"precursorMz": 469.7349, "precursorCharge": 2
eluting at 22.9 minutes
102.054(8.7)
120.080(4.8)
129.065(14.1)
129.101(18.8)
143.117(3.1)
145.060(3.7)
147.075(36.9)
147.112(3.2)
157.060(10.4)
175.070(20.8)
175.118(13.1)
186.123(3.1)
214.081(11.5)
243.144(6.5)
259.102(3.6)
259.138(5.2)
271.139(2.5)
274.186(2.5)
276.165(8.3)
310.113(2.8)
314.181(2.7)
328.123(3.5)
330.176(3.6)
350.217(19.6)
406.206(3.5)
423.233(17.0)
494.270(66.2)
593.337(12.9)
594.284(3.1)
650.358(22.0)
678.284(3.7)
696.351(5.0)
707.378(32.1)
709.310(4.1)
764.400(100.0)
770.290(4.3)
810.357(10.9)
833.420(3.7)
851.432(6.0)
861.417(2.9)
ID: SSGGGVAFTR - 0.99
Modified residues: none
Explained intensity: 76%
Bonds covered: 9 of 9
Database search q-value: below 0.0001
Organism: Flavobacterium johnsoniae
Precursor neutral mass: 937.455 Da
Residues the ladder does not order: none
Fragment annotation: [(175.12, "y1+"), (276.17, "y2+"), (423.23, "y3+"), (494.27, "y4+"), (593.34, "y5+"), (650.36, "y6+"), (707.38, "y7+"), (764.40, "y8+"), (851.43, "y9+"), (175.07, "b2+"), (259.14, "y2-NH3+"), (406.21, "y3-NH3+"), (833.42, "y9-H2O+"), (157.06, "b2-H2O+"), (214.08, "b3-H2O+"), (328.12, "b5-H2O+"), (147.08, "a2+"), (145.06, "internal SG"), (259.10, "internal SGGG"), (271.14, "internal GGGV"), (120.08, "Imm-F")]

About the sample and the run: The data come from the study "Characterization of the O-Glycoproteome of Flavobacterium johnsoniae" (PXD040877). The sample derives from Flavobacterium johnsoniae UW101. Sample conditions: strain: UW101; material: soluble fraction; extract: SDS-PAGE gel bands, trypsin digest. The protease used was trypsin. Instrument of acquisition: Orbitrap Fusion Lumos.